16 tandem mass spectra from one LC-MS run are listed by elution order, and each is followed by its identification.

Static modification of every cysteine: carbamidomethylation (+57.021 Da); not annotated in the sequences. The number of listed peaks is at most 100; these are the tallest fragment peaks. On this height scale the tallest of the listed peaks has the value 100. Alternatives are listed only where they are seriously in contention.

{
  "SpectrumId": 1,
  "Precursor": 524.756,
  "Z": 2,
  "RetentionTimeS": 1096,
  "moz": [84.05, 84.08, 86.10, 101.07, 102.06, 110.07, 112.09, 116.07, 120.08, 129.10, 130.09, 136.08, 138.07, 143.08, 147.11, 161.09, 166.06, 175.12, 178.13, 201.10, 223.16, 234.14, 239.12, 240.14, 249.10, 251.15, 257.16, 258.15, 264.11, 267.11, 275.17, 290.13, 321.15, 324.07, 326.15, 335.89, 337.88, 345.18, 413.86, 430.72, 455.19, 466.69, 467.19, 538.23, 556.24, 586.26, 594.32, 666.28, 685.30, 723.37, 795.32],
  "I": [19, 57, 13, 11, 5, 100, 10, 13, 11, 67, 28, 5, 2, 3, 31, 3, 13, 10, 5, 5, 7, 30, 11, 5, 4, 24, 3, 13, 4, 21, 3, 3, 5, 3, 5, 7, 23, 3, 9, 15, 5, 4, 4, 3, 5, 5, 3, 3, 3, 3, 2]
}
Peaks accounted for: immonium E-H2O = 84.05, immonium K-NH3 = 84.08, immonium Q = 101.07, immonium E = 102.06, immonium H = 110.07, immonium F = 120.08, y1-H2O+ = 129.10, y1-NH3+ = 130.09, y1+ = 147.11, a2+ = 161.09, y2-H2O+ = 257.16, y2-NH3+ = 258.15, y2+ = 275.17, b3+ = 326.15, y7++ = 430.72, b4+ = 455.19, b5-H2O+ = 538.23, b5+ = 556.24, y5+ = 594.32, b6-H2O+ = 685.30, y6+ = 723.37
ID: STHETFAQK
Confidence: high
PTMs: none
Chemical formula: C45H69N13O16
Explained intensity: 61%
Order taken from the database: S1-T2, F6-A7

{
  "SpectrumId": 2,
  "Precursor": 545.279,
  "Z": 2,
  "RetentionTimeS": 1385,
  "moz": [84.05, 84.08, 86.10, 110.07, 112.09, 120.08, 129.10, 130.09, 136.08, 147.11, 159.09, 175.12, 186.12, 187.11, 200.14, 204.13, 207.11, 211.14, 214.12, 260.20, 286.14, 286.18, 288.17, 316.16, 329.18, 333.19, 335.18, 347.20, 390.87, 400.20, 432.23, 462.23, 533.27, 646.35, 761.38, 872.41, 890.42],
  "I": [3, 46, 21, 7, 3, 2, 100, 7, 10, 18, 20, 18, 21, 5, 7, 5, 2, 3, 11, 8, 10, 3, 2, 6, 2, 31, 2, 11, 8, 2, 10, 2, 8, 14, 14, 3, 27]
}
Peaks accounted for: immonium E-H2O = 84.05, immonium K-NH3 = 84.08, immonium L/I = 86.10, immonium R-NH3 = 112.09, y1+ = 175.12, b2+ = 200.14, b3+ = 329.18, y3+ = 347.20, y4+ = 462.23, y5+ = 533.27, y6+ = 646.35, y7+ = 761.38, y8-H2O+ = 872.41, y8+ = 890.42
ID: AKEDLADATR
Confidence: high
PTMs: none
Chemical formula: C44H76N14O18
Explained intensity: 38%
Order taken from the database: A1-K2, A8-T9

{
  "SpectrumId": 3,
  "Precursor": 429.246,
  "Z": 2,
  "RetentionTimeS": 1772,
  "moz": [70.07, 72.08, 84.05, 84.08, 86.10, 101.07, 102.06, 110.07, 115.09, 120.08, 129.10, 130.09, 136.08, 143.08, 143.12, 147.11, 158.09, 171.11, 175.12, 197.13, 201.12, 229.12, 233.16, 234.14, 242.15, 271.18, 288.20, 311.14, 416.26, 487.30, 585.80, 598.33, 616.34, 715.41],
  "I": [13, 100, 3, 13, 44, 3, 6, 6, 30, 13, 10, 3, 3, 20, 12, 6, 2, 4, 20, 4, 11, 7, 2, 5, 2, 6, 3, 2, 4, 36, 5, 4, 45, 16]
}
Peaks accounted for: immonium V = 72.08, immonium E-H2O = 84.05, immonium L/I = 86.10, immonium Q = 101.07, immonium E = 102.06, a2+ = 115.09, b2+ = 143.08, int AV-CO = 143.12, y1-NH3+ = 158.09, int AV = 171.11, y1+ = 175.12, int VE-CO = 201.12, int VE = 229.12, b3+ = 242.15, y2-NH3+ = 271.18, y2+ = 288.20, y3+ = 416.26, y4+ = 487.30, y5-H2O+ = 598.33, y5+ = 616.34, y6+ = 715.41
ID: AAVEAQLR
Confidence: high
PTMs: none
Chemical formula: C36H64N12O12
Explained intensity: 81%
Order taken from the database: none

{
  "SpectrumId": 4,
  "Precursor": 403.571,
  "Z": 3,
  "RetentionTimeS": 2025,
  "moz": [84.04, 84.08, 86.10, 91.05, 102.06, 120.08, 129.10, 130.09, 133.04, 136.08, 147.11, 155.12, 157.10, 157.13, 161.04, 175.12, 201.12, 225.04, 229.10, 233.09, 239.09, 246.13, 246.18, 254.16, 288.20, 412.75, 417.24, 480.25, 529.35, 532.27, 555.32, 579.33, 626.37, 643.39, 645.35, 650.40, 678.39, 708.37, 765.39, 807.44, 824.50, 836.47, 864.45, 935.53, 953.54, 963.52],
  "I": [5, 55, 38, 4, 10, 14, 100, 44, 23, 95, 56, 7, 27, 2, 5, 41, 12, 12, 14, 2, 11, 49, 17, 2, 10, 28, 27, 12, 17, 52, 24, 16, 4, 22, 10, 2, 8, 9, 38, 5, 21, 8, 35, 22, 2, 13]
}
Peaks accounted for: immonium E-H2O = 84.04, immonium K-NH3 = 84.08, immonium E = 102.06, a2+ = 129.10, y1-NH3+ = 130.09, y1+ = 147.11, b2+ = 157.10, y2+ = 246.18, y7++ = 412.75, int EPRP = 480.25, y10++ = 555.32, int PRPEV = 579.33, int PRPEVV = 678.39, y7+ = 824.50, b8+ = 864.45, y8-H2O+ = 935.53, y8+ = 953.54, b9+ = 963.52
ID: VGVEPRPEVVK
Confidence: high
PTMs: none
Chemical formula: C54H93N15O16
Explained intensity: 48%
Order taken from the database: P5-E8

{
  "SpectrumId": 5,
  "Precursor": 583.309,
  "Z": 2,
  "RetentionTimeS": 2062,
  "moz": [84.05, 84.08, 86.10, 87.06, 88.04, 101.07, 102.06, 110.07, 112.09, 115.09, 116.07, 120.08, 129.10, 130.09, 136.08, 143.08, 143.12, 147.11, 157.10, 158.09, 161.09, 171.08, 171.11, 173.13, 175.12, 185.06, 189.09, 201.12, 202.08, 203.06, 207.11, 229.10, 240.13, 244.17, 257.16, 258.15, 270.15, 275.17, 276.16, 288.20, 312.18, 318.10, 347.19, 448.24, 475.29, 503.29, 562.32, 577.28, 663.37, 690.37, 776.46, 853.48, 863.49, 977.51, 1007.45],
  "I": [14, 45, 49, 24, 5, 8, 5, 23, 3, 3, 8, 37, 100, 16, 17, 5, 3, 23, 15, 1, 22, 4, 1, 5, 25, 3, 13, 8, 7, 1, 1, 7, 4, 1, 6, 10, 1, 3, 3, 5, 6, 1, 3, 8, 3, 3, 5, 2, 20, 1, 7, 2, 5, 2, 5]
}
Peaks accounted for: immonium Q-NH3 = 84.05, immonium K-NH3 = 84.08, immonium L/I = 86.10, immonium N = 87.06, immonium Q = 101.07, y1-H2O+ = 129.10, y1-NH3+ = 130.09, y1+ = 147.11, a2+ = 161.09, b2-H2O+ = 171.08, b2+ = 189.09, y2-H2O+ = 257.16, y2-NH3+ = 258.15, y2+ = 275.17, y4+ = 475.29, y5+ = 562.32, y6+ = 663.37, y7+ = 776.46, y8+ = 863.49, y9+ = 977.51
ID: TSNSLTSSLQK
Confidence: high
PTMs: none
Chemical formula: C47H84N14O20
Explained intensity: 63%
Order taken from the database: T1-S2, S8-L9

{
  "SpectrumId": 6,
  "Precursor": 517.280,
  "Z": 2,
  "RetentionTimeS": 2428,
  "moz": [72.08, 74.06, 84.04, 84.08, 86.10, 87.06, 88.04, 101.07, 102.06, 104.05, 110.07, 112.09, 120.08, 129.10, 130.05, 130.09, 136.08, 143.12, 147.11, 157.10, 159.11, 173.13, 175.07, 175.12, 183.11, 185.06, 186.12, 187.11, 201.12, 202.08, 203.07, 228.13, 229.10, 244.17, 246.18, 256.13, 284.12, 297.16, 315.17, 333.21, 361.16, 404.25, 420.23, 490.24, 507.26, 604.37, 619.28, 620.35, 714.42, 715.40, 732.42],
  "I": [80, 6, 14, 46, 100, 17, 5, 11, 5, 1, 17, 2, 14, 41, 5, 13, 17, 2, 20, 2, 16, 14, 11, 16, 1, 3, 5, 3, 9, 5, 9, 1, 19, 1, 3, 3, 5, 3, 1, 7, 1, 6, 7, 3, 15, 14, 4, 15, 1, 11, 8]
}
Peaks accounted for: immonium V = 72.08, immonium Q-NH3 = 84.04, immonium K-NH3 = 84.08, immonium L/I = 86.10, a1+ = 88.04, immonium Q = 101.07, y1-H2O+ = 129.10, y1-NH3+ = 130.09, y1+ = 147.11, int SV-CO = 159.11, int SL-CO = 173.13, a2+ = 175.07, int SL-H2O = 183.11, b2-H2O+ = 185.06, int SV = 187.11, int SL = 201.12, b2+ = 203.07, int VQ = 228.13, y2+ = 246.18, b3-H2O+ = 284.12, y3+ = 333.21, y4+ = 404.25, y6+ = 604.37, y7-H2O+ = 714.42, y7-NH3+ = 715.40, y7+ = 732.42
ID: DSVQSLASVK
Confidence: high
PTMs: none
Chemical formula: C43H76N12O17
Explained intensity: 71%
Order taken from the database: D1-S2, S5-L6

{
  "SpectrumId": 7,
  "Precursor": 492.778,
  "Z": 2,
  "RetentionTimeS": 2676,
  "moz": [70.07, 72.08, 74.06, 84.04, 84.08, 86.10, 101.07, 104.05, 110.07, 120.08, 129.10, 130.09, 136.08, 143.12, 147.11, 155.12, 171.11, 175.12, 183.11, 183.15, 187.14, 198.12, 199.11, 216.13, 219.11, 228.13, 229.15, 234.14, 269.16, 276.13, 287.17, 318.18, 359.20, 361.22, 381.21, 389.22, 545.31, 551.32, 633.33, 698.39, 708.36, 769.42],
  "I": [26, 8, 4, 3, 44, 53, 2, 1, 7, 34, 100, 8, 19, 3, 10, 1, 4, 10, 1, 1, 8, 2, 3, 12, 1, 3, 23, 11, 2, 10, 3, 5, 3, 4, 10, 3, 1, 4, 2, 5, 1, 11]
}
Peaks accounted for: immonium K-NH3 = 84.08, immonium L/I = 86.10, immonium F = 120.08, y1-H2O+ = 129.10, y1-NH3+ = 130.09, y1+ = 147.11, b2-H2O+ = 198.12, b2-NH3+ = 199.11, b2+ = 216.13, y2+ = 234.14, b3-H2O+ = 269.16, int AFG = 276.13, b3+ = 287.17, int FGL = 318.18, y3+ = 381.21, int AFGL = 389.22, y5+ = 551.32, y6+ = 698.39, y7+ = 769.42
ID: SKAFGLFSK
Confidence: high
PTMs: none
Chemical formula: C47H73N11O12
Explained intensity: 70%
Order taken from the database: S1-K2, G5-L6

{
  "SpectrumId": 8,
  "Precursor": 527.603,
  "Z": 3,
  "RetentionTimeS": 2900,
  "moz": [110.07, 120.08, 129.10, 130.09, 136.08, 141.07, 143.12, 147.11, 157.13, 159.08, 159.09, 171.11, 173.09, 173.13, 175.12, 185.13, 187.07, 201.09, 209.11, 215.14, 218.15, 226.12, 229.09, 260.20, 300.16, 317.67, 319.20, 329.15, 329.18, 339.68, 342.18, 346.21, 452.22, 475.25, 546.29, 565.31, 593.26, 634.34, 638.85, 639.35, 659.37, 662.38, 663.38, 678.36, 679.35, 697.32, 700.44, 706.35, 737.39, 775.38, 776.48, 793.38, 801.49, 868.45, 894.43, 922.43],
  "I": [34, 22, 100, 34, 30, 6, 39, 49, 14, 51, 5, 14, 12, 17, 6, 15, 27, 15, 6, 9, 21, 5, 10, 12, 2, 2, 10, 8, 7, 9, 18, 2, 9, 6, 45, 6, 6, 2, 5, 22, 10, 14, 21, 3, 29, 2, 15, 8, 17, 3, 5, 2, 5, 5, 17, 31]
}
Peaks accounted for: y1-H2O+ = 129.10, y1-NH3+ = 130.09, immonium Y = 136.08, y1+ = 147.11, y2+ = 218.15, int AEQ = 329.15, y3-NH3+ = 329.18, y3+ = 346.21, y4+ = 475.25, y5+ = 546.29, b5+ = 593.26, y6+ = 659.37, b6+ = 706.35, b7-H2O+ = 775.38, b7+ = 793.38, a8+ = 894.43, b8+ = 922.43
ID: GSYRELSEIAEQAK
Confidence: high
PTMs: none
Chemical formula: C67H109N19O25
Explained intensity: 42%
Order taken from the database: G1-E5

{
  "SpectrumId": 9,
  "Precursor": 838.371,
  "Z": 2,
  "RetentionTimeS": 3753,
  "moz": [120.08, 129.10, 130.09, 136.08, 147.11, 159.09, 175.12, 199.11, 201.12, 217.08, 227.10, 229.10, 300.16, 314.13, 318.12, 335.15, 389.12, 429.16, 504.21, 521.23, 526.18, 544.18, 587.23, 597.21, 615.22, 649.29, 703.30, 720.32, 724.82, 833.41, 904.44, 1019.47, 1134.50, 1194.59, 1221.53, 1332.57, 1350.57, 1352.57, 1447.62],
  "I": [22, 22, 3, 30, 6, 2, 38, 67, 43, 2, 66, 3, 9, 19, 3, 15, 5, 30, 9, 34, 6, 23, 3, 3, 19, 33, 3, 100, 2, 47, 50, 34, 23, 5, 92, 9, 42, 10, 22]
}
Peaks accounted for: immonium W = 159.09, y1+ = 175.12, int PE-CO = 199.11, a2+ = 201.12, int ES = 217.08, int PE = 227.10, int DAI = 300.16, int PES = 314.13, y2-NH3+ = 318.12, y2+ = 335.15, int PESD = 429.16, y3-NH3+ = 504.21, y3+ = 521.23, int PESDD = 544.18, int PESDDA = 615.22, y4+ = 649.29, y5-NH3+ = 703.30, y5+ = 720.32, y6+ = 833.41, y7+ = 904.44, y8+ = 1019.47, y9+ = 1134.50, y10+ = 1221.53, y11-H2O+ = 1332.57, y11+ = 1350.57, y12+ = 1447.62
ID: DLPESDDAIAQWCR
Confidence: high
PTMs: only the fixed ones
Chemical formula: C70H106N20O26S
Explained intensity: 88%
Order taken from the database: D1-L2

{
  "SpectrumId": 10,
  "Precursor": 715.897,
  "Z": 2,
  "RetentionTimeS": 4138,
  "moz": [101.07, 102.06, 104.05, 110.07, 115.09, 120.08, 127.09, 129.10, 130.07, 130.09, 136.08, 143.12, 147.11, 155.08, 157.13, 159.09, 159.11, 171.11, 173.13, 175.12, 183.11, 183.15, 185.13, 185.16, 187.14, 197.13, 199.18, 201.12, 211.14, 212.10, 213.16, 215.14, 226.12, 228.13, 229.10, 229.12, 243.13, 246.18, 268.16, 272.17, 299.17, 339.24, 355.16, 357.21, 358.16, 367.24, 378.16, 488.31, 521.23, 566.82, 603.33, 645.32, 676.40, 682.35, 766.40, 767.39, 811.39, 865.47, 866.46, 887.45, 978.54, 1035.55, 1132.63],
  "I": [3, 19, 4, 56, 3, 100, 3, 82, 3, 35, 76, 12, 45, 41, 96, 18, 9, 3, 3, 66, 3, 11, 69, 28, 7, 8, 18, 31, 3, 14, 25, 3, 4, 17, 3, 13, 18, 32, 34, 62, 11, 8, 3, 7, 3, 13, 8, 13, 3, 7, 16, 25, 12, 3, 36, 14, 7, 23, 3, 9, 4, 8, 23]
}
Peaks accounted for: immonium E = 102.06, y1-H2O+ = 129.10, y1-NH3+ = 130.09, immonium Y = 136.08, y1+ = 147.11, a2+ = 157.13, b2+ = 185.13, y2+ = 246.18, int PGL = 268.16, b3+ = 299.17, y3-H2O+ = 357.21, int DIE = 358.16, int PGLV = 367.24, int VYD = 378.16, y4+ = 488.31, int YDIE = 521.23, y10++ = 566.82, y5+ = 603.33, int PGLVYD = 645.32, y6+ = 766.40, y7+ = 865.47, y8+ = 978.54, y9+ = 1035.55, y10+ = 1132.63
ID: ALNPGLVYDIEVK
Confidence: high
PTMs: none
Chemical formula: C66H107N15O20
Explained intensity: 51%
Order taken from the database: A1-L2, I10-E11

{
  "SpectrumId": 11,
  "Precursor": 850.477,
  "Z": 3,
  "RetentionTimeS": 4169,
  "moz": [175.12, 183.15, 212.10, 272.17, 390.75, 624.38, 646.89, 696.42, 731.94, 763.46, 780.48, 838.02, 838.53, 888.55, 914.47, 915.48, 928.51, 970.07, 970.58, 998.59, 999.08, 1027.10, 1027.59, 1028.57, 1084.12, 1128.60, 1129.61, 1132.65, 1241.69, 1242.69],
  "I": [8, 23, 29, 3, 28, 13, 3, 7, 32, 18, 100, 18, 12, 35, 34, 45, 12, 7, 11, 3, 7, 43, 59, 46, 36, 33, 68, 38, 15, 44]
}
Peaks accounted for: y1+ = 175.12, int PN = 212.10, y7++ = 390.75, y12++ = 646.89, y13++ = 696.42, y14++ = 731.94, y7-NH3+ = 763.46, y7+ = 780.48, y16++ = 838.02, y17++ = 888.55, y18++ = 970.07, y19++ = 998.59, y20++ = 1027.10, y21++ = 1084.12, b23-H2O++ = 1129.61, y22++ = 1132.65
ID: GDLPNGGYTLVAVVGIKDPVRPGVR
Confidence: high
PTMs: none
Chemical formula: C114H189N33O33
Explained intensity: 57%
Order taken from the database: G1-L3, L10-V11, V14-D18, P19-V24

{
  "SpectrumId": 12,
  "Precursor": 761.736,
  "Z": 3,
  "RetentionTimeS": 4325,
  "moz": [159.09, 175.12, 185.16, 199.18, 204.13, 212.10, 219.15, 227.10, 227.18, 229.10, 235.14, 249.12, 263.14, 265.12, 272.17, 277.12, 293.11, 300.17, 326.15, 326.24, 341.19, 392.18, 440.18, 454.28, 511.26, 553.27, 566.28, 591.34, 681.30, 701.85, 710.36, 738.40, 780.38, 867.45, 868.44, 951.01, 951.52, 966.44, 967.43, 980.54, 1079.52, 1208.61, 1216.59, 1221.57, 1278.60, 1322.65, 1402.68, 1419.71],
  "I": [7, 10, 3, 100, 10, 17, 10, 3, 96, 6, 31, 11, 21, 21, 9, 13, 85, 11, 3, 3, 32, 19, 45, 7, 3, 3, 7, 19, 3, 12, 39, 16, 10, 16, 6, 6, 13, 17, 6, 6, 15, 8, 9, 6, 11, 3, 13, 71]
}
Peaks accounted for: a2+ = 199.18, y2+ = 204.13, int PN = 212.10, b2+ = 227.18, int VY-CO = 235.14, int EF-CO = 249.12, int VY = 263.14, int YE-CO = 265.12, int EF = 277.12, int YE = 293.11, int PNN = 326.15, b3+ = 326.24, y3+ = 341.19, int VYE = 392.18, int YEF = 440.18, y4+ = 454.28, int PNNNL = 553.27, y5+ = 591.34, y12-NH3++ = 701.85, y12++ = 710.36, y6+ = 738.40, y7+ = 867.45, y8+ = 980.54, y10+ = 1208.61, y11+ = 1322.65, y12-NH3+ = 1402.68, y12+ = 1419.71
ID: LLVYEFVPNNNLEFHLHGK
Confidence: high
PTMs: none
Chemical formula: C108H159N27O28
Explained intensity: 81%
Order taken from the database: Y4-V7, G18-K19

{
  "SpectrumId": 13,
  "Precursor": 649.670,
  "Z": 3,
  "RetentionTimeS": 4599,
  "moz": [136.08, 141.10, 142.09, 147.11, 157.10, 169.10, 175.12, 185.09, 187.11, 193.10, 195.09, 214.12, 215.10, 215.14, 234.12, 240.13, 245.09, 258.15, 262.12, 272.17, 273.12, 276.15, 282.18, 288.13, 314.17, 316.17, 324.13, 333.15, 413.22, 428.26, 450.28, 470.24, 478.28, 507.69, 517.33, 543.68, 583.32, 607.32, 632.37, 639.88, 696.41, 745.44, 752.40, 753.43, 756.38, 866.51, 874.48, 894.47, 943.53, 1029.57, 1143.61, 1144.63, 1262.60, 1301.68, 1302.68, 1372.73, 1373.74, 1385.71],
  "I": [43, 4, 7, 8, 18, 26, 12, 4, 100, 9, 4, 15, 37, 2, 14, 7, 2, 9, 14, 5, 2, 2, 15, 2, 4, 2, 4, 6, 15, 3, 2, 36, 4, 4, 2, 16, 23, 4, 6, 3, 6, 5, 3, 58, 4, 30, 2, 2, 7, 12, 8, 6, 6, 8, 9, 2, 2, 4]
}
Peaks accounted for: immonium Y = 136.08, y1+ = 147.11, a2+ = 187.11, int GH = 195.09, int VN = 214.12, b2+ = 215.10, int NF-CO = 234.12, y2-H2O+ = 258.15, int NF = 262.12, int SAN = 273.12, y2+ = 276.15, b3+ = 314.17, int GHE = 324.13, int NFA = 333.15, y3+ = 413.22, y4+ = 470.24, y5+ = 583.32, y6+ = 696.41, y7+ = 753.43, y8+ = 866.51, y9+ = 1029.57, y10+ = 1143.61, y12+ = 1301.68, y12+ iso1 = 1302.68, y13+ = 1372.73, y13+ iso1 = 1373.74
ID: DVVNFASANYLGLIGHEK
Confidence: high
PTMs: none
Chemical formula: C88H135N23O27
Explained intensity: 71%
Order taken from the database: D1-V2, N4-F5, S7-A8

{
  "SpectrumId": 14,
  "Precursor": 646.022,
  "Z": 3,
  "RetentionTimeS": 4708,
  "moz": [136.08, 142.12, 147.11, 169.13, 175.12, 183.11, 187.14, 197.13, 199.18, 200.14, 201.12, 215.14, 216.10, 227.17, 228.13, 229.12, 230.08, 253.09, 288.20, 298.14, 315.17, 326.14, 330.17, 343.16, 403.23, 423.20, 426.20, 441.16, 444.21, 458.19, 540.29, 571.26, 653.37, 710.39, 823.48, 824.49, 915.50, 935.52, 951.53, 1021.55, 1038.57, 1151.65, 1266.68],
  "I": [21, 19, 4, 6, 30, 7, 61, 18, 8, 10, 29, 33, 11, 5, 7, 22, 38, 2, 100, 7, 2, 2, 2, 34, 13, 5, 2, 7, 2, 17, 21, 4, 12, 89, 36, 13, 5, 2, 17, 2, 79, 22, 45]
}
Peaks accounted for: y1+ = 175.12, int IS-H2O = 183.11, a2+ = 187.14, b2-H2O+ = 197.13, int NI-CO = 200.14, int IS = 201.12, b2+ = 215.14, int SQ = 216.10, int NI = 228.13, int ID = 229.12, int DN = 230.08, int HD = 253.09, y2+ = 288.20, int TID = 330.17, int IDN = 343.16, y3+ = 403.23, int GLHD = 423.20, int TIDN = 444.21, int DNID = 458.19, y4+ = 540.29, y5+ = 653.37, y6+ = 710.39, y7+ = 823.48, y8+ = 951.53, y9-NH3+ = 1021.55, y9+ = 1038.57, y10+ = 1151.65, y11+ = 1266.68
ID: ITIDNIDISQIGLHDLR
Confidence: high
PTMs: none
Chemical formula: C84H142N24O28
Explained intensity: 88%
Order taken from the database: I1-T2, I3-I6

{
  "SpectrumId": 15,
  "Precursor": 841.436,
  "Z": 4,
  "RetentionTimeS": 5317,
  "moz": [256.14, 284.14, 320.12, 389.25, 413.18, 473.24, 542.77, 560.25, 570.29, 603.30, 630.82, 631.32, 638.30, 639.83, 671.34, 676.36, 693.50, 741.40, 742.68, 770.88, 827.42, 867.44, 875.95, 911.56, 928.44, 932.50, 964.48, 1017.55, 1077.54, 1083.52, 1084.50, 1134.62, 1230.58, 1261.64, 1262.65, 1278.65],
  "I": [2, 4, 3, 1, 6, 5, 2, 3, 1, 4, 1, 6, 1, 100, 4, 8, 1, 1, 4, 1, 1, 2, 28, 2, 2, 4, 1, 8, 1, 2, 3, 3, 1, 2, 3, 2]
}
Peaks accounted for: int PW-CO = 256.14, int PW = 284.14, y3+ = 389.25, int PWE = 413.18, int PLFD = 473.24, y9++ = 542.77, int PWEF = 560.25, int PLFDP = 570.29, int PPRHD = 603.30, y11-H2O++ = 630.82, y11-NH3++ = 631.32, int PGAPWE = 638.30, y11++ = 639.83, b7+ = 671.34, y6+ = 676.36, y13++ = 770.88, y14++ = 827.42, y15-NH3++ = 867.44, y15++ = 875.95, y8+ = 928.44, y16++ = 932.50, y18++ = 1017.55, b10+ = 1083.52, b11+ = 1230.58, y11-NH3+ = 1261.64, y11-NH3+ iso1 = 1262.65, y11+ = 1278.65
ID: TKESPGAPWEFVGLLPLFDPPRHDSAETIR
Confidence: fairly high
PTMs: none
Chemical formula: C154H232N40O45
Explained intensity: 91%
Order taken from the database: T1-A7, P8-E10, G13-L14, F18-D19, H23-D24, S25-E27, T28-R30

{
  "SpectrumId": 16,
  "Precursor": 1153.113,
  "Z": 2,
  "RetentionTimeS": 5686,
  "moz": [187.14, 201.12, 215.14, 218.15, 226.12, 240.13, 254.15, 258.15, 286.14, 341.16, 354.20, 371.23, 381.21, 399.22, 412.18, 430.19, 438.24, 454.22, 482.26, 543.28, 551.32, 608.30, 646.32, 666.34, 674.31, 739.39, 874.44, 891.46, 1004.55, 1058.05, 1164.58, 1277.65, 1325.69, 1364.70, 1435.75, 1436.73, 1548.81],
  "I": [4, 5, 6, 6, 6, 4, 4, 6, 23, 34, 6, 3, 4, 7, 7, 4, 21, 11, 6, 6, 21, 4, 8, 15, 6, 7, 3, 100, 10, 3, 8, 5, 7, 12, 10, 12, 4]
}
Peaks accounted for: int LT-CO = 187.14, y2-NH3+ = 201.12, int LT = 215.14, y2+ = 218.15, int PQ = 226.12, a3+ = 258.15, b3+ = 286.14, a4+ = 371.23, y3+ = 381.21, b4+ = 399.22, y4+ = 438.24, b6+ = 543.28, y5+ = 551.32, y6+ = 666.34, int PQDIGY = 674.31, b8-H2O+ = 739.39, y8+ = 891.46, y9+ = 1004.55, y10+ = 1164.58, y11+ = 1277.65, y12+ = 1364.70, y14+ = 1548.81
ID: GDLISGLTIASLCIPQDIGYAK
Confidence: high
PTMs: only the fixed ones
Chemical formula: C102H169N25O33S
Explained intensity: 70%
Order taken from the database: G1-L3, S5-G6, L7-T8, I9-A10, P15-Q16, A21-K22

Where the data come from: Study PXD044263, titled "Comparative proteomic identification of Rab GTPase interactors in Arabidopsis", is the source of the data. Sample: Arabidopsis thaliana. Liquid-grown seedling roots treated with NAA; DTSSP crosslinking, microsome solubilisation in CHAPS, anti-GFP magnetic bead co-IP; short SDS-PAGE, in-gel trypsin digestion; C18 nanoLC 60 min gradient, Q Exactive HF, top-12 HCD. Conditions of this sample: strain: Col-0; material: roots; treatment: naphthyl acetic acid; dose: 5 µM; time: 3 days after treatment (17 days growth); medium: 0.3x Murashige and Skoog, 1% sucrose, liquid; extract: anti-GFP co-immunoprecipitation of crosslinked microsomes. Peptides were produced with trypsin as the protease.